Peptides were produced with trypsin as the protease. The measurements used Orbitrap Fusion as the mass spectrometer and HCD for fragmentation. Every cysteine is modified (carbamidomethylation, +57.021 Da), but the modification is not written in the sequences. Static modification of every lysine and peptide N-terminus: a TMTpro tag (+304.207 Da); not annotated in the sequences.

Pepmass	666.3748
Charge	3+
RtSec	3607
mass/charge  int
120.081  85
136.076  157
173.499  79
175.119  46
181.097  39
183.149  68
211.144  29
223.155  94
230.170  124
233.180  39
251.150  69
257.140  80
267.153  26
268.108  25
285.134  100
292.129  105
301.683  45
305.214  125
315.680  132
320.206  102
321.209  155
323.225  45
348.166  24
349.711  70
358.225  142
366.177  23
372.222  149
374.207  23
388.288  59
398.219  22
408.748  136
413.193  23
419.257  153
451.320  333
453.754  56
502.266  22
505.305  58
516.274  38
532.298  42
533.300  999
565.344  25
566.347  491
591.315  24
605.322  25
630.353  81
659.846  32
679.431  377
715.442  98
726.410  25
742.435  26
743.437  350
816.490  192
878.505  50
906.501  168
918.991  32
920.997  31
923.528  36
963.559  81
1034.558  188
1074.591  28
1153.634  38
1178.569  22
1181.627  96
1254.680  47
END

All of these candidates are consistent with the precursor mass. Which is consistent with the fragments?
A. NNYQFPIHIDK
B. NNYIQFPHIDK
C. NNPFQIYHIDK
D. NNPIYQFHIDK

D
Matching b and y ions: 9 for A, 9 for B, 10 for C and 15 for D.

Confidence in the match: very strong
Fragment assignments: 120.081 immonium F; 136.076 immonium Y; 183.149 internal-PI-CO; 211.144 internal-PI; 223.155 internal-HI-CO; 251.150 internal-HI; 257.140 internal-FH-CO; 285.134 internal-FH; 292.129 internal-YQ; 305.214 cleaved tag; 366.177 internal-HID; 374.207 internal-PIY; 398.219 internal-FHI; 408.748 y4²⁺; 413.193 internal-QFH; 419.257 b1; 451.320 y1; 502.266 internal-PIYQ; 505.305 a2; 516.274 b2-NH3; 533.300 b2; 566.347 y2; 630.353 b3; 659.846 b8²⁺; 679.431 y3; 715.442 a4; 726.410 b4-NH3; 743.437 b4; 816.490 y4; 878.505 a5; 906.501 b5; 963.559 y5; 1034.558 b6; 1074.591 y6-NH3; 1153.634 a7; 1181.627 b7; 1254.680 y7